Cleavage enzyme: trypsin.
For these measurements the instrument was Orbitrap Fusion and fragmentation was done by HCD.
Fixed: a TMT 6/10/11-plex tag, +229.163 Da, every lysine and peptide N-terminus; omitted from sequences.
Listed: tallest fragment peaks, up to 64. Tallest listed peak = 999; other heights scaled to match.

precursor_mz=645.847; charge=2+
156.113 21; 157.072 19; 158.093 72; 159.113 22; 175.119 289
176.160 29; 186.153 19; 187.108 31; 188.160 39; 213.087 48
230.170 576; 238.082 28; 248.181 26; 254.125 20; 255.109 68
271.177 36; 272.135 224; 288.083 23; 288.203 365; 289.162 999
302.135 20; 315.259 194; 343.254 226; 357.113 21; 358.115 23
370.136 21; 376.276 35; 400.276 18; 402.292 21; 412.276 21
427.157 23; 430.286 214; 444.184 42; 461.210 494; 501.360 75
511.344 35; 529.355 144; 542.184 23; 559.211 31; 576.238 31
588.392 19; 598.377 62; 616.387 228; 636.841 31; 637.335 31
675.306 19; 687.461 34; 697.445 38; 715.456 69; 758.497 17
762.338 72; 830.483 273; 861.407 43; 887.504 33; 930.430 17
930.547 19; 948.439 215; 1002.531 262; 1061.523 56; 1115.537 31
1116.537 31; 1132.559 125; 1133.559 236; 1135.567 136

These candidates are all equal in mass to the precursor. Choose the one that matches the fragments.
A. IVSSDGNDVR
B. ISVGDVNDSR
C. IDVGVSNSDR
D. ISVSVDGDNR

D; ISVSVDGDNR. Per candidate, the matched b and y ions number 7 for A, 7 for B, 3 for C and 16 for D.

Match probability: 99%
Fragment assignments: y1-NH3 at 158.093; internal SV-CO at 159.113; y1 at 175.119; internal SV at 187.108; intact tag at 230.170; y2-NH3 at 272.135; internal DGD at 288.083; y2 at 289.162; internal SVD at 302.135; a1 at 315.259; b1 at 343.254; a2 at 402.292; b2-H2O at 412.276; b2 at 430.286; y4-NH3 at 444.184; y4 at 461.210; a3 at 501.360; b3-H2O at 511.344; b3 at 529.355; y5-NH3 at 559.211; y5 at 576.238; a4 at 588.392; b4-H2O at 598.377; b4 at 616.387; precursor-H2O^2 at 636.841; precursor-NH3^2 at 637.335; y6 at 675.306; a5 at 687.461; b5-H2O at 697.445; b5 at 715.456; y7 at 762.338; b6 at 830.483; y8 at 861.407; b7 at 887.504; y9-H2O at 930.430; y9 at 948.439; b8 at 1002.531